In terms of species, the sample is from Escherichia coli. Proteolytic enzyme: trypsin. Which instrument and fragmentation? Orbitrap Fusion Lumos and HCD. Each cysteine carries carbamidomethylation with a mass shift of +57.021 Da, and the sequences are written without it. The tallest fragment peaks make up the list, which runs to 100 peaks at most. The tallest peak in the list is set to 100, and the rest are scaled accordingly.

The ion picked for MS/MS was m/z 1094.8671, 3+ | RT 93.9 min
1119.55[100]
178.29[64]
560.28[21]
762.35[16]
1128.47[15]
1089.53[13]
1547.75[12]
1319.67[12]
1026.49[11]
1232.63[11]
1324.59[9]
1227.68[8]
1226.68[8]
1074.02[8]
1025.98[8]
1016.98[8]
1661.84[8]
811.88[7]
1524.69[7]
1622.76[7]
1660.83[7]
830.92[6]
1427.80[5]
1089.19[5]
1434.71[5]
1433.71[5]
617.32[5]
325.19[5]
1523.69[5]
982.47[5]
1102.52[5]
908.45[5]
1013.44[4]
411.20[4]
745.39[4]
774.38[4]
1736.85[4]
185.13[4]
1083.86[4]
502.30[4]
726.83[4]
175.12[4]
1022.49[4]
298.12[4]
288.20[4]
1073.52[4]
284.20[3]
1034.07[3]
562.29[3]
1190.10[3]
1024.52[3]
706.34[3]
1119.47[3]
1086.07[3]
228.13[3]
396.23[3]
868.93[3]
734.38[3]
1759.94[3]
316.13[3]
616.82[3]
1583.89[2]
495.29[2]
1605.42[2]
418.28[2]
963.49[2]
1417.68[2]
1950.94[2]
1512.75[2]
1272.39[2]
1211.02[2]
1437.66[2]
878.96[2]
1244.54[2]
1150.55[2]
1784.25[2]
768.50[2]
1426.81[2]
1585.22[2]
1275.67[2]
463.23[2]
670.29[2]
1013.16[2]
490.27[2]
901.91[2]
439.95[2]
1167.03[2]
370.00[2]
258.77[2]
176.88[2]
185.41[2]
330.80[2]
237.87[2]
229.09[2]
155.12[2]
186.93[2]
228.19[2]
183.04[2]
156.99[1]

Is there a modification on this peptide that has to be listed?
No, none.

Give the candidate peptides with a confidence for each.
LAVYDGSCFDPVQAVINNSLPNYNEDVLR
Assignment confidence: 0.99

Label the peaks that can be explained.
y1+: 175.12
b2+: 185.13
internal VQ: 228.13
internal NN: 229.09
b3+: 284.20
y2+: 288.20
internal NNS-H2O: 298.12
internal NNS: 316.13
internal PVQ: 325.19
internal PVQA: 396.23
internal PVQAV: 495.29
y4+: 502.30
y9++: 560.28
b5+: 562.29
y10++: 616.82
b7+: 706.34
y6+: 745.39
y13++: 774.38
y14++: 830.92
y7+: 908.45
b9+: 1013.44
y8+: 1022.49
prec-NH3+++: 1089.19
prec-NH3+++ iso1: 1089.53
y9-NH3+: 1102.52
y9+: 1119.55
b10+: 1128.47
y10+: 1232.63
y11+: 1319.67
b12+: 1324.59
y12+: 1433.71
y12+ iso1: 1434.71
b14+: 1523.69
b14+ iso1: 1524.69
y13+: 1547.75
b15+: 1622.76
y14+: 1660.83
y14+ iso1: 1661.84